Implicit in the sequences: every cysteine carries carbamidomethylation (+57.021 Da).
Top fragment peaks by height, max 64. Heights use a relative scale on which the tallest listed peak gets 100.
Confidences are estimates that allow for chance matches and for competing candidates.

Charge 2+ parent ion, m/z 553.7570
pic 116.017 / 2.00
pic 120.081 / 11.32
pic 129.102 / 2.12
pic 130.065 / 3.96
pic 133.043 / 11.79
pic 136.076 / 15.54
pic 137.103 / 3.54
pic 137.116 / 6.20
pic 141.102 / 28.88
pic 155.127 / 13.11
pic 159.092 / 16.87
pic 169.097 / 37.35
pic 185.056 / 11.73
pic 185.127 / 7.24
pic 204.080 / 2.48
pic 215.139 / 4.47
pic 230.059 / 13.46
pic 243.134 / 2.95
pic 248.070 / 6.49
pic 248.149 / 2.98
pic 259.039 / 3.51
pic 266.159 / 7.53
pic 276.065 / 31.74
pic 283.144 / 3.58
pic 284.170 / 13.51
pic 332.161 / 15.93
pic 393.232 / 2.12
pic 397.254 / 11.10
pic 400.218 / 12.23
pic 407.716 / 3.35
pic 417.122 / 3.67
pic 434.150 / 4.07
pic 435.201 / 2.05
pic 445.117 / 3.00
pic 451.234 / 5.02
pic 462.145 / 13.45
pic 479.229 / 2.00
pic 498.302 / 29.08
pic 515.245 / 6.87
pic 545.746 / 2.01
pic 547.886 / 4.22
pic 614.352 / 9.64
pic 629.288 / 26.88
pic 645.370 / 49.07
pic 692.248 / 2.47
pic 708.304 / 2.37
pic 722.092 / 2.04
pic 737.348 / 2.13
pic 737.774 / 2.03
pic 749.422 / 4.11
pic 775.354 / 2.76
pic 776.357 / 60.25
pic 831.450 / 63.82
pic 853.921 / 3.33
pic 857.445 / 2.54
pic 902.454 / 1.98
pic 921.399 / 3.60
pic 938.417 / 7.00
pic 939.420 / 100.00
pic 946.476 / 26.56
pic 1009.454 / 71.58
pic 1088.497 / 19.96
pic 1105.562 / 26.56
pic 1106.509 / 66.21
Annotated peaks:
y1	155.13
y2	284.17
y3	397.25
y4	498.30
y5	645.37
y6	831.45
y7	946.48
b2	276.07
b3	462.15
y1-H2O	137.12
y2-H2O	266.16
y6-NH3^2+	407.72
b5-H2O	692.25
a1	133.04
a2	248.07
a3	434.15
parent	1106.51
internal-WFT	435.20
immonium F	120.08
immonium W	159.09
Proposed sequence: CDWFTLEK[Label:13C(6)15N(2)]
Confidence: 0.99
Other possibilities: nothing close
Theoretical neutral mass: 1105.4994 Da | Bond coverage: 7 of 7 | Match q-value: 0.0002 | From protein: Inositol 1,4,5-triphosphate receptor associated 2 (IRAG2, Q12912) | Protein's organism: Homo sapiens | Neutral mass: 1105.499 Da

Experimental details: The sample was prepared from Homo sapiens. Protease used: trypsin. Tandem mass spectra were obtained on Orbitrap Fusion Lumos. Fragments with a clear isotope pattern were recalculated as singly charged ions.